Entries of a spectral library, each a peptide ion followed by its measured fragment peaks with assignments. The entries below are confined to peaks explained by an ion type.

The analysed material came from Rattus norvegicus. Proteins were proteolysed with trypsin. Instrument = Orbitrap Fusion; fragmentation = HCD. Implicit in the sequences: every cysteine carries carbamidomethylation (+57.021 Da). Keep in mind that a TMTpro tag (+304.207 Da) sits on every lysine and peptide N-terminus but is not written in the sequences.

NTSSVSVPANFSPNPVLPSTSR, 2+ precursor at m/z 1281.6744
(175.119;12) <y1+>
(212.103;9) <int PN>
(262.151;5) <y2+>
(283.140;6) <int PAN>
(305.214;16) <tag ion>
(391.262;10) <a1+>
(408.223;5) <int PNPV>
(419.257;38) <b1+>
(492.309;8) <a2+>
(502.294;6) <b2-H2O+>
(517.242;8) <int PANFS>
(520.305;34) <b2+>
(530.256;13) <y5-NH3+>
(547.283;100) <y5+>
(579.339;6) <a3+>
(589.327;5) <b3-H2O+>
(607.337;22) <b3+>
(643.340;6) <y6-NH3+>
(660.366;27) <y6+>
(666.373;12) <a4+>
(676.358;18) <b4-H2O+>
(694.368;56) <b4+>
(765.441;18) <a5+>
(775.426;17) <b5-H2O+>
(793.436;40) <b5+>
(852.473;8) <a6+>
(856.487;35) <y8+>
(862.458;52) <b6-H2O+>
(880.468;88) <b6+>
(951.541;19) <a7+>
(961.526;68) <b7-H2O+>
(970.529;5) <y9+>
(979.537;40) <b7+>
(1067.582;49) <y10+>
(1154.615;19) <y11+>
(1301.682;10) <y12+>
(1566.792;6) <y15-NH3+>
(1583.815;89) <y15+>
(1769.913;7) <y17+>
(1868.987;5) <y18+>
Match probability: 99%

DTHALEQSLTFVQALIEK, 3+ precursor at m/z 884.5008
(120.081;6) <imm. F>
(200.103;6) <int QA>
(299.171;6) <int VQA>
(305.214;12) <tag ion>
(313.187;6) <int QAL>
(329.677;39) <b3++>
(365.196;57) <b4++>
(420.241;20) <b1+>
(421.738;27) <b5++>
(451.320;54) <y1+>
(486.259;64) <b6++>
(521.288;8) <b2+>
(550.288;61) <b7++>
(562.352;9) <y2-H2O+>
(580.362;62) <y2+>
(584.799;67) <b8-H2O++>
(593.804;46) <b8++>
(630.353;6) <a3+>
(641.341;37) <b9-H2O++>
(650.345;14) <b9++>
(658.348;24) <b3+>
(691.865;100) <b10-H2O++>
(693.446;44) <y3+>
(700.870;17) <b10++>
(729.384;23) <b4+>
(765.399;14) <b11-H2O++>
(765.900;15) <b11-H2O++ isotope>
(774.403;9) <b11++>
(806.529;27) <y4+>
(823.938;9) <b12++>
(842.469;23) <b5+>
(877.567;18) <y5+>
(971.510;19) <b6+>
(988.602;9) <y6-NH3+>
(1005.624;12) <y6+>
(1099.567;6) <b7+>
(1104.693;5) <y7+>
Match probability: 99%